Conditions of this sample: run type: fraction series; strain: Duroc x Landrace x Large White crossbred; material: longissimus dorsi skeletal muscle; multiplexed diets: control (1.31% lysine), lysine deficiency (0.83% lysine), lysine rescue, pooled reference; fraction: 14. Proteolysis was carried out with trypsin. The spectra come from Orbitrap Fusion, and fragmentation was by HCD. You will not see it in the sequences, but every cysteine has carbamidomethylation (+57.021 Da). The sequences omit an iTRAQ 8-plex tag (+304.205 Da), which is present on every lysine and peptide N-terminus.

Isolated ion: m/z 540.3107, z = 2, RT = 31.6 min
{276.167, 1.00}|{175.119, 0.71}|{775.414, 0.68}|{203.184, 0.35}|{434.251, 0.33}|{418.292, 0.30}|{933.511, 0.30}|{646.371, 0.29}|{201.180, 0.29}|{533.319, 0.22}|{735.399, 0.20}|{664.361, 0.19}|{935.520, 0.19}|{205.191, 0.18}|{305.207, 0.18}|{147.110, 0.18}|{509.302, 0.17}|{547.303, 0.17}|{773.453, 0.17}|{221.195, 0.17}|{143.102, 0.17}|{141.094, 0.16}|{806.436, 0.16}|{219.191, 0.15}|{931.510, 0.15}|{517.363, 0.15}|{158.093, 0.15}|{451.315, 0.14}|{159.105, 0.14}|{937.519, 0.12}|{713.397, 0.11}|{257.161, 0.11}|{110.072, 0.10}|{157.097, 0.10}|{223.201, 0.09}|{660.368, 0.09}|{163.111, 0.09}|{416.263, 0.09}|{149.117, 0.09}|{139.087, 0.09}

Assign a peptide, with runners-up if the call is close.
1. EVMAAVR (prob. 98%)

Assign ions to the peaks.
158.093 y1-NH3, 175.119 y1, 257.161 y2-NH3, 416.263 y4, 434.251 b1, 533.319 b2, 547.303 y5, 646.371 y6, 664.361 b3, 735.399 b4, 806.436 b5

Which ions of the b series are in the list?
b1, b2, b3, b4 and b5.

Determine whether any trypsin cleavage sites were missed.
No site was missed.

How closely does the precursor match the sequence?
From the calculated m/z, 540.3129, an error of -4.0 ppm follows.

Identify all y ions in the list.
y1, y4, y5 and y6.